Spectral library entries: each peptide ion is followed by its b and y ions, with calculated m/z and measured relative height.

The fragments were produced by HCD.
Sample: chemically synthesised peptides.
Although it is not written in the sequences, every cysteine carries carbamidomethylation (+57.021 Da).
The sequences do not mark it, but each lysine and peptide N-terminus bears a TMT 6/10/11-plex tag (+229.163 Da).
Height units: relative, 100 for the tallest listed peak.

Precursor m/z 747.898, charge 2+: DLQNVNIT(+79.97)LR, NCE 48
175.119 72 y1
288.203 21 y2
345.197 100 b1
458.281 36 b2
586.340 45 b3
700.383 58 b4
799.451 9 b5
913.494 7 b6

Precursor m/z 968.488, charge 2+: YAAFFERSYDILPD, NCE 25
231.098 26 y2
344.182 5 y3
393.234 3 b1
464.271 3 b2
535.308 3 b3
557.798 2 b7++
682.376 2 b4
682.845 3 b9++
740.359 31 b10++
796.901 23 b11++
829.445 1 b5
853.443 100 b12++
901.969 5 b13++
958.487 2 b6
978.489 2 y8
1254.600 2 y10
1472.706 1 y12
1479.711 2 b10
1543.743 2 y13
1592.795 3 b11
1705.879 8 b12

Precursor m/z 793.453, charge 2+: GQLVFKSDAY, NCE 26
287.192 3 b1
415.250 6 b2
528.334 7 b3
566.368 9 b6++
609.884 5 b7++
627.403 10 b4
667.398 100 b8++
702.916 25 b9++
774.471 4 b5
812.435 6 y5
959.504 11 y6
1058.572 7 y7
1171.656 4 y8
1299.715 2 y9

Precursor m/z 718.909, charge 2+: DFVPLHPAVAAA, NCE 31
161.092 3 y2
331.198 4 y4
345.197 11 b1
469.768 100 b6++
492.266 17 b2
499.287 37 y6
518.295 23 b7++
553.813 86 b8++
591.334 72 b3
603.348 60 b9++
636.346 2 y7
638.866 44 b10++
674.385 18 b11++
688.387 11 b4
801.471 87 b5
846.483 3 y9
938.530 48 b6

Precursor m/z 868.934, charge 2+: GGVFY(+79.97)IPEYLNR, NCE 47
175.119 57 y1
287.192 23 b1
289.162 16 y2
344.213 55 b2
402.246 10 y3
443.282 83 b3
565.309 24 y4
590.350 100 b4
694.352 3 y5
791.405 17 y6
833.380 38 b5
904.489 3 y7
946.464 7 b6

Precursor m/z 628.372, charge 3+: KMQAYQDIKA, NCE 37
294.218 24 b1++
359.738 15 b2++
423.767 89 b3++
447.313 57 y2
459.286 54 b4++
540.817 25 b5++
560.397 59 y3
587.428 17 b1
604.847 17 b6++
662.360 100 b7++
675.424 35 y4
718.469 9 b2
718.902 7 b8++
803.482 21 y5
846.527 11 b3
917.564 13 b4
966.546 13 y6
1037.583 9 y7
1080.628 8 b5
1323.713 12 b7
1436.797 5 b8

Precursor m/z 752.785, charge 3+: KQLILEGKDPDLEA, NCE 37
219.098 2 y2
294.218 13 b1++
332.182 1 y3
358.247 53 b2++
414.789 100 b3++
471.331 72 b4++
527.873 39 b5++
544.261 7 y5
587.428 10 b1
592.394 28 b6++
620.905 6 b7++
715.487 10 b2
799.534 4 b8++
828.571 11 b3
857.048 16 b9++
941.655 10 b4
963.087 10 b11++
1054.739 6 b5
1073.568 9 y8
1183.781 4 b6
1202.610 6 y9
1240.803 1 b7
1315.694 4 y10

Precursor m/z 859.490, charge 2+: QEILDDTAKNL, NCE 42
132.102 2 y1
358.229 62 b1
487.271 100 b2
600.355 37 b3
603.403 13 y3
674.440 9 y4
680.880 2 y10++
713.440 12 b4
736.922 4 b9++
775.488 13 y5
793.943 3 b10++
828.466 19 b5
890.514 9 y6
943.493 22 b6
1005.541 6 y7
1044.541 6 b7
1115.578 6 b8
1118.625 7 y8
1360.752 3 y10

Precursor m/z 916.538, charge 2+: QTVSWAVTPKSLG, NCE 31
358.229 36 b1
459.276 32 b2
558.345 41 b3
645.377 23 b4
730.466 100 y5
778.964 24 b10++
822.480 26 b11++
831.514 46 y6
879.022 16 b12++
902.493 33 b6
930.582 21 y7
1102.609 26 b8
1187.699 17 y9
1274.731 24 y10
1373.799 7 y11
1474.847 9 y12

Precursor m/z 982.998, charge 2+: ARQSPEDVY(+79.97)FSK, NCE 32
301.207 5 b1
376.276 33 y1
457.308 24 b2
463.308 23 y2
507.264 3 b7++
556.799 1 b8++
585.367 12 b3
610.376 14 y3
672.399 30 b4
678.313 2 b9++
769.452 2 b5
795.364 2 b11++
832.898 13 y11++
853.406 12 y4
898.494 25 b6
952.474 85 y5
1013.521 100 b7
1067.501 18 y6
1112.590 8 b8
1293.597 18 y8
1355.619 3 b9
1380.629 6 y9
1502.688 3 b10
1589.720 3 b11